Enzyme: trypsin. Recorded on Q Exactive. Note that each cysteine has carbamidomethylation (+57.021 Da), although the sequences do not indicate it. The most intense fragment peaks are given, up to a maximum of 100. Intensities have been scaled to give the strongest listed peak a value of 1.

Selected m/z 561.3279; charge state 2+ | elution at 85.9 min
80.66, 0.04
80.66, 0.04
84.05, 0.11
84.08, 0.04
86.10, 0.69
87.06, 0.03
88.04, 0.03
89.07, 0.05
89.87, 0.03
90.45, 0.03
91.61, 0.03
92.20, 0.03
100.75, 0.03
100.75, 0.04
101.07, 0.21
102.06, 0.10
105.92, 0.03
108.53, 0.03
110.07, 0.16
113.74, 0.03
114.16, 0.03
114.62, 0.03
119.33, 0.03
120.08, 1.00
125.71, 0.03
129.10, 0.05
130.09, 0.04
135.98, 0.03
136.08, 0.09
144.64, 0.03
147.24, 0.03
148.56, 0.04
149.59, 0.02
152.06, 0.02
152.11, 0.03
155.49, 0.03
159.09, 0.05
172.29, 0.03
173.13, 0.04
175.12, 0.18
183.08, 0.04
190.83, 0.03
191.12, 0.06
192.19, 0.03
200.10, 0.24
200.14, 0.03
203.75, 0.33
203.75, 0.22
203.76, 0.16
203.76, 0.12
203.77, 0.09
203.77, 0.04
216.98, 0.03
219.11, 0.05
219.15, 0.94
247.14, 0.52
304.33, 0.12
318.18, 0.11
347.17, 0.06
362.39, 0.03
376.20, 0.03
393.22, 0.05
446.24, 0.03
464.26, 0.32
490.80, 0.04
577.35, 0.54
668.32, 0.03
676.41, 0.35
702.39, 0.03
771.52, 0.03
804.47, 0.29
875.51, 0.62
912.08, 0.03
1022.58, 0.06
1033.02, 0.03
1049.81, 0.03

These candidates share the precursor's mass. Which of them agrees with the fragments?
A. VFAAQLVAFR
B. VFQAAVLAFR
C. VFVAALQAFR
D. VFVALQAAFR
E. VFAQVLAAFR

Choose E, VFAQVLAAFR. Ion types: b and y; matched: 7 for A, 7 for B, 5 for C, 6 for D and 11 for E.

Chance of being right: 0.99
Ion assignments: 84.05 = Imm-Q-NH3 | 86.10 = Imm-L/I | 101.07 = Imm-Q | 120.08 = Imm-F | 175.12 = y1+ | 191.12 = internal FA-CO | 200.10 = internal AQ | 219.11 = internal FA | 219.15 = a2+ | 247.14 = b2+ | 318.18 = b3+ | 347.17 = internal FAQ | 376.20 = y3-NH3+ | 393.22 = y3+ | 446.24 = b4+ | 464.26 = y4+ | 577.35 = y5+ | 676.41 = y6+ | 804.47 = y7+ | 875.51 = y8+ | 1022.58 = y9+